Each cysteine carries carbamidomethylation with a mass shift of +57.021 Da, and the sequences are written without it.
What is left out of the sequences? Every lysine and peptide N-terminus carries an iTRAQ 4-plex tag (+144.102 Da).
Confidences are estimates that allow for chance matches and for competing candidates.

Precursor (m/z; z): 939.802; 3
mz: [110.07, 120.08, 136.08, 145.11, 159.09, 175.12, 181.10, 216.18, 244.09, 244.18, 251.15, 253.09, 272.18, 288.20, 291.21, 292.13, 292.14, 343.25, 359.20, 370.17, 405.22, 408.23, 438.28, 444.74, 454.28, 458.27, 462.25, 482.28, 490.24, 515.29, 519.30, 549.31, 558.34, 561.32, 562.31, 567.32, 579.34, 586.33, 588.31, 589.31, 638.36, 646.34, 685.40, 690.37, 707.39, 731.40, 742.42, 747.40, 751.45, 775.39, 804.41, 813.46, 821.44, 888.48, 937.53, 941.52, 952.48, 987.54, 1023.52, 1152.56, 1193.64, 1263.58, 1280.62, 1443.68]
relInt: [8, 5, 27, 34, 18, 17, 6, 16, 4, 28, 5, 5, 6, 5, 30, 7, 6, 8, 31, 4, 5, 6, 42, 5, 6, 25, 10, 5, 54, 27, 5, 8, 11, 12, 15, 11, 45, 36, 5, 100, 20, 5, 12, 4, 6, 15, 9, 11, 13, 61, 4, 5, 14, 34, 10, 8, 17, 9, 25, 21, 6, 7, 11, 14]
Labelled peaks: 175.12 y1; 288.20 y2; 482.28 y4; 579.34 y5; 707.39 y6; 821.44 y7; 952.48 y8; 1023.52 y9; 1152.56 y10; 1280.62 y11; 1443.68 y12; 244.18 b1; 359.20 b2; 490.24 b3; 589.31 b4; 775.39 b5; 888.48 b6; 987.54 b7; 408.23 y3-17; 562.31 y5-17; 690.37 y6-17; 804.41 y7-17; 1263.58 y11-17; 216.18 a1; 462.25 a3; 561.32 a4; 747.40 a5; 251.15 int. HL; 292.13 int. YQ; 292.14 int. PGH; 405.22 int. PGHL; 110.07 imm(H); 136.08 imm(Y); 159.09 imm(W); 145.11 tag ion
Top hit: VDMVWIVGGSSVYQEAMNQPGHLR
Probability correct: 99%
Close rivals: none found
PTMs: only the fixed ones
Elemental formula: C121[13C]3H193N34[15N]O36S2
Monoisotopic mass: 2816.3860 Da
Intensity explained: 66%
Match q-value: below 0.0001
Taxon: Mus musculus
Precursor neutral mass: 2816.384 Da

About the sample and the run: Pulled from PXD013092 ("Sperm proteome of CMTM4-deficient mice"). Species sampled: Mus musculus. Protein cleavage by trypsin. Measured on Q Exactive.